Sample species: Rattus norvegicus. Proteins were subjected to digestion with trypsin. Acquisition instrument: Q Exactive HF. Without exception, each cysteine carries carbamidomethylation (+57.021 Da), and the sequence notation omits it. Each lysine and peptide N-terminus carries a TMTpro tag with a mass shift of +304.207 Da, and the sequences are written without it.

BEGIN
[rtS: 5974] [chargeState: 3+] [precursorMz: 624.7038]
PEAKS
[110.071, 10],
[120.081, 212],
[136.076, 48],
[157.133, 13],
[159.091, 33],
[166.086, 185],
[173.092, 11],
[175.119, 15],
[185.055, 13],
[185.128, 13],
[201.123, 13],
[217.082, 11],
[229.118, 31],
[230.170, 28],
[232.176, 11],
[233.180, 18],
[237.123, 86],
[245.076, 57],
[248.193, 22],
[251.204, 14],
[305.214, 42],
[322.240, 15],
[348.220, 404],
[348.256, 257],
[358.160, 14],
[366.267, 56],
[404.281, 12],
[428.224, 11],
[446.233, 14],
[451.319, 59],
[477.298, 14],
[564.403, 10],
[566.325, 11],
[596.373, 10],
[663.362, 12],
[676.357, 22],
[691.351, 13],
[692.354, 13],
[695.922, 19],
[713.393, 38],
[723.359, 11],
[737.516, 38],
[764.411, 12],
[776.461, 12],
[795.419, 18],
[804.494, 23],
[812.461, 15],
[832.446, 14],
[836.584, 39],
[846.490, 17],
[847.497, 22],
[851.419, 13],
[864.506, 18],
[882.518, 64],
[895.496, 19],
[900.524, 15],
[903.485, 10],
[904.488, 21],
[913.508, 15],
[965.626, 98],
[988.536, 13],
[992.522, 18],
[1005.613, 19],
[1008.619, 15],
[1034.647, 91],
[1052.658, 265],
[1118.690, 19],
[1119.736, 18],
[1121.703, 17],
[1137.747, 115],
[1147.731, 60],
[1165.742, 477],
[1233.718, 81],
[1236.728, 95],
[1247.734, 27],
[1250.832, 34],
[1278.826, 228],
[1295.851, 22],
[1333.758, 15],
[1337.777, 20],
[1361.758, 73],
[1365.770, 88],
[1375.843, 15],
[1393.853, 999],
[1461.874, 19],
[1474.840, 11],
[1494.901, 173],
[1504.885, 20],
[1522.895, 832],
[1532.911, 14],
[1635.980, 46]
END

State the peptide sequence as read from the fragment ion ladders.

The precursor ion at m/z 624.7038 carries charge 3+, so its neutral mass is 1871.090 Da.

b series (read from the N-terminus; start 1.007, a proton):
b1 737.516: +736.509 = K(+304.21) with the terminal +304.21
b2 836.584: +99.068 = V
b3 965.626: +129.042 = E
b4 1052.658: +87.032 = S
b5 1165.742: +113.084 = L/I
b6 1278.826: +113.084 = L/I
b7 1393.853: +115.027 = D
b8 1522.895: +129.042 = E
b9 1635.980: +113.085 = L/I
End of the b ladder to MH+ - H2O: 218.11 = a gap that may be A + F (this step gives no order)

What the steps support is KVESLLDEL{218.11}; they leave the rest open. Each L may be isoleucine.

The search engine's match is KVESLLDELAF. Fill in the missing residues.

- AF: calculated 218.106, observed 218.11
The peptide's calculated mass is 1871.090 Da.

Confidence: near certain
Peak assignments: b7 = 1393.853 | b8 = 1522.895 | b5 = 1165.742 | b4 = 1052.658 | b6 = 1278.826 | immonium F = 120.081 | y1 = 166.086 | a8 = 1494.901 | a5 = 1137.747 | b3 = 965.626 | b4-H2O = 1034.647 | y2 = 237.123 | b5-H2O = 1147.731 | DE internal = 245.076 | b9 = 1635.980 | cleaved tag = 305.214 | b2 = 836.584 | b1 = 737.516 | a6 = 1250.832 | VE internal = 229.118 | b8-H2O = 1504.885 | b7-H2O = 1375.843 | LDE internal = 358.160 | LA-CO internal = 157.133 | SL internal = 201.123 | LA internal = 185.128 | ES internal = 217.082